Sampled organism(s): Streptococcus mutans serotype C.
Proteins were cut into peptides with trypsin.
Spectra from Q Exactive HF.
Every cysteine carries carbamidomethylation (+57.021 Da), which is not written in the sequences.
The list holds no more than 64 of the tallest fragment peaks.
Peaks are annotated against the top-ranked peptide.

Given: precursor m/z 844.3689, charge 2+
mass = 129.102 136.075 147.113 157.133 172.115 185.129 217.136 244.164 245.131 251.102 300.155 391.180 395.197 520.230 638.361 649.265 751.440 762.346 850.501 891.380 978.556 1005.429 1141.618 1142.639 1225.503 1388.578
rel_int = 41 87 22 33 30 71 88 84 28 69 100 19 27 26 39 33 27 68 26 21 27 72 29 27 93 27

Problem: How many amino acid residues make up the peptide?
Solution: Its length is 14 residues.

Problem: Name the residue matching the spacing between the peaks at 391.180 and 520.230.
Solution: With a residue mass of 129.043, glutamate (E) matches the gap of 129.050.

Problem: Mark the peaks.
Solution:
- y1, 147.113
- y3, 391.180
- y4, 520.230
- y5, 649.265
- y6, 762.346
- y7, 891.380
- y8, 1005.429
- y10, 1225.503
- y11, 1388.578
- b2, 185.129
- b3, 300.155
- y1-H2O, 129.102
- a2, 157.133
- Y immonium, 136.075

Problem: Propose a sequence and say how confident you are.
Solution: {"LADYGYNELEEDEK": 0.99}

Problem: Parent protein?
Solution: P-type Ca(2+) transporter (IGS65_004415, A0AAX1K4V7), residues 38 to 51.

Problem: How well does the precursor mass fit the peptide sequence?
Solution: m/z (calc) = 844.3703; error = -1.7 ppm.